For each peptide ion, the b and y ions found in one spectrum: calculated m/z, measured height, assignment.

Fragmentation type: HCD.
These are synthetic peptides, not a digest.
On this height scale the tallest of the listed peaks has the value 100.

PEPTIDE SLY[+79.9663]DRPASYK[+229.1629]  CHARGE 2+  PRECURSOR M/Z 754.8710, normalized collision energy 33
201.1234	4	b2
376.2757	18	y1
444.1530	6	b3
475.7847	100	y6(2+)
533.2982	6	y7(2+)
539.3391	11	y2
559.1800	4	b4
626.3711	11	y3
654.8130	7	y8(2+)
697.4082	8	y4
715.2811	24	b5
794.4610	61	y5
883.3710	3	b7
1133.4663	3	b9

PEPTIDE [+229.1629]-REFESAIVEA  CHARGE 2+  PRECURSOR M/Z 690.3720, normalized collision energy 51
219.0975	3	y2
386.2713	42	b1
439.7321	78	b5(2+)
475.2507	16	b6(2+)
515.3139	20	b2
662.3823	20	b3
791.4249	91	b4
878.4570	100	b5
949.4941	42	b6

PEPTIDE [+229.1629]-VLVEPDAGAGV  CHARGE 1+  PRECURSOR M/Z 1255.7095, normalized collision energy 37
175.1077	1	y2
329.2386	74	b1
442.3227	100	b2
541.3911	57	b3
586.2831	6	y7
670.4337	42	b4
767.4865	1	b5
882.5134	12	b6
953.5505	3	b7
1010.5720	3	b8
1081.6091	1	b9

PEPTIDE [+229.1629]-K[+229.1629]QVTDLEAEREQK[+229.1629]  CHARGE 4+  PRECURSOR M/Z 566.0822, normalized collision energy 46
294.2177	13	b1(2+)
358.2470	20	b2(2+)
376.2757	77	y1
395.2426	7	y4(2+)
407.7812	8	b3(2+)
458.3050	4	b4(2+)
495.2825	14	y6(2+)
504.3343	16	y2
515.8185	100	b5(2+)
572.3605	20	b6(2+)
616.3458	36	y8(2+)
633.3769	16	y3
636.8818	27	b7(2+)
672.4004	8	b8(2+)
724.3831	9	y10(2+)
736.9217	7	b9(2+)

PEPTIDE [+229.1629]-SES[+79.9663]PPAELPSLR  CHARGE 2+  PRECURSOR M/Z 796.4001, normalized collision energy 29
175.1190	33	y1
288.2030	3	y2
317.2022	14	b1
446.2448	18	b2
472.2878	20	y4
585.3719	26	y5
613.2432	5	b3
714.4145	3	y6
882.5043	7	y8
979.5571	100	y9
1007.4284	3	b7
1120.5125	4	b8

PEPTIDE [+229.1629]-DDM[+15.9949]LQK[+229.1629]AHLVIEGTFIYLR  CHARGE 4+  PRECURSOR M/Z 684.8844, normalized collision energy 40
175.1190	36	y1
288.2030	5	y2
345.1971	11	b1
435.2476	5	y7(2+)
451.2664	22	y3
460.2241	36	b2
471.9235	51	b8(3+)
509.6182	17	b9(3+)
542.6411	8	b10(3+)
564.3504	16	y4
580.3357	4	b11(3+)
603.3337	45	b6(2+)
607.2595	30	b3
638.8522	100	b7(2+)
662.3872	6	y11(2+)
707.3817	23	b8(2+)
711.4188	15	y5
720.3436	8	b4
763.9237	4	b9(2+)
812.4665	11	y6
813.4579	7	b10(2+)
869.4880	46	y7
934.5212	3	b12(2+)
998.5306	41	y8
1111.6146	41	y9
1210.6830	21	y10
1323.7671	4	y11

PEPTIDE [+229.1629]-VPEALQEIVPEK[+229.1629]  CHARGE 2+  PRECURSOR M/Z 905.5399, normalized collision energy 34
329.2386	100	b1
376.2757	22	y1
426.2914	1	b2
505.3183	2	y2
555.3340	9	b3
602.3711	87	y3
626.3711	8	b4
701.4395	17	y4
739.4551	7	b5
741.4243	5	y11(2+)
814.5236	6	y5
867.5137	4	b6
943.5662	4	y6
996.5563	6	b7
1071.6248	3	y7
1109.6404	6	b8
1184.7089	1	y8
1208.7089	8	b9
1255.7460	1	y9
1481.8413	5	y11

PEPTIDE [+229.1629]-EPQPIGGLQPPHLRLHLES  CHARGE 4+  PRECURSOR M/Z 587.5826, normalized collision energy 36
359.2128	36	b1
456.2656	12	b2
485.2354	3	y4
502.7854	6	y8(2+)
551.3118	6	y9(2+)
556.3177	17	y15(3+)
584.3242	100	b3
588.6687	2	y16(3+)
599.8382	39	y10(2+)
748.9202	2	y13(2+)
754.4206	5	y6
777.4310	22	y14(2+)
833.9730	4	y15(2+)
851.4824	3	b6
867.5047	5	y7
882.4994	5	y16(2+)
908.5039	1	b7
1004.5636	4	y8
1101.6163	15	y9
1198.6691	46	y10
1326.7277	2	y11

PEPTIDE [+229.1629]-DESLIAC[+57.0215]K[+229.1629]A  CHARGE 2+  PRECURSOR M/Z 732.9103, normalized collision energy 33
345.1971	61	b1
447.3128	30	y2
474.2397	48	b2
561.2718	55	b3
607.3435	51	y3
674.3558	100	b4
678.3806	89	y4
688.3864	36	b8(2+)
787.4399	74	b5
791.4647	44	y5
858.4770	38	b6
904.5488	13	y6
991.5807	27	y7
1018.5077	13	b7
1120.6234	18	y8

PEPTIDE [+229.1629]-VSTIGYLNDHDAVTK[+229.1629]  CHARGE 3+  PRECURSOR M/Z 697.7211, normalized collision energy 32
329.2386	11	b1
376.2757	22	y1
416.2707	4	b2
450.2610	33	y6(2+)
477.3234	64	y2
507.7745	10	y7(2+)
517.3184	7	b3
564.7960	12	y8(2+)
576.3918	41	y3
621.3380	7	y9(2+)
630.4024	13	b4
647.4290	62	y4
665.3536	19	b10(2+)
687.4238	28	b5
702.8697	3	y10(2+)
722.8671	100	b11(2+)
731.3804	6	y11(2+)
758.3857	48	b12(2+)
762.4559	62	y5
787.9224	2	y12(2+)
807.9199	21	b13(2+)
838.4463	2	y13(2+)
850.4872	34	b6
858.4437	3	b14(2+)
881.9623	9	y14(2+)
899.5148	11	y6
963.5712	16	b7
1014.5417	6	y7
1077.6141	11	b8
1128.5847	8	y8
1192.6411	37	b9
1241.6687	2	y9
1461.7535	2	y11